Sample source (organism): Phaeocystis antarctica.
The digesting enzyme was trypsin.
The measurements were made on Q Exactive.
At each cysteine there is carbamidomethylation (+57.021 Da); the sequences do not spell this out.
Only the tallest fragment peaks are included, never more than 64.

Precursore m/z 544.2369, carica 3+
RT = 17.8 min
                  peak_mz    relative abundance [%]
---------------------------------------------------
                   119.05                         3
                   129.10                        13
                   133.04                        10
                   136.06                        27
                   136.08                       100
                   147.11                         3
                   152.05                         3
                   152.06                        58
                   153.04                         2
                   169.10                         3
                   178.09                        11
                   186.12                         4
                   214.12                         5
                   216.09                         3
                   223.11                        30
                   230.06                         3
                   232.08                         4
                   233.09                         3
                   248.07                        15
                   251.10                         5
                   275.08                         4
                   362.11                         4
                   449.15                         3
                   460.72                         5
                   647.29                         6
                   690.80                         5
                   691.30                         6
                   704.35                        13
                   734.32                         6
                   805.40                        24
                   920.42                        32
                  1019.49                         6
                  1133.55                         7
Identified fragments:
147.11 → y1 +K
704.35 → y6
805.40 → y7 +T
920.42 → y8 +D
460.72 → y8++
1019.49 → y9 +V
1133.55 → y10 +N
647.29 → y11++ +C
690.80 → y12++ +S
734.32 → y13++ +S
251.10 → b2 +YS
129.10 → y1-H2O
233.09 → b2-H2O
223.11 → a2
186.12 → NV-CO internal
214.12 → NV internal
230.06 → SC-H2O internal
248.07 → SC internal
275.08 → CN internal
362.11 → SCN internal
449.15 → SSCN internal
133.04 → imm. C(cam)
136.08 → imm. Y
691.30 → y12++ iso1
Best hit: YSSCNVDTSGRPCK 0.99
Calculated mass: 1629.6875 Da; Explained intensity: 73%; Source protein: Uncharacterized protein (PANT1444_LOCUS3243, A0A6T7NR04); Protein positions: 95-108; Taxon: Phaeocystis antarctica; Precursor neutral mass: 1629.689 Da; Residues the ladder does not order: S9-C13